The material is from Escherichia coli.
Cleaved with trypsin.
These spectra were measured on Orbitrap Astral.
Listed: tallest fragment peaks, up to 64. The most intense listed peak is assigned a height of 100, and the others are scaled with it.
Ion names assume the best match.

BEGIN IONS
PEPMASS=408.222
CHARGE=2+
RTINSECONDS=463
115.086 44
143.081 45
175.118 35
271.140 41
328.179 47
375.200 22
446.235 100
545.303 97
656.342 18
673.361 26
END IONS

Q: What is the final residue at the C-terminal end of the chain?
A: Arginine (R)

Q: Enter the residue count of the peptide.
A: The peptide is 8 residues long.

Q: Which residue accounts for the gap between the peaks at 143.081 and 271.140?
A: Taking the difference yields 128.059, in agreement with glutamine (Q), residue mass 128.059.

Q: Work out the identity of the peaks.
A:
ion	m/z
a2	115.086
b2	143.081
y1	175.118
b3	271.140
y6-H2O++	328.179
y3	375.200
y4	446.235
y5	545.303
y6-NH3	656.342
y6	673.361

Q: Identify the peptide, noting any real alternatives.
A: AAQVAAER (99%)

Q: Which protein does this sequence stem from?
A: Small ribosomal subunit protein uS11 (rpsK, P0A7S1), residues 62 to 69.

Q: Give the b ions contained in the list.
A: b2 and b3.

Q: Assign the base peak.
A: m/z 446.235: y4, the last 4 residues (AAER), charge 1+.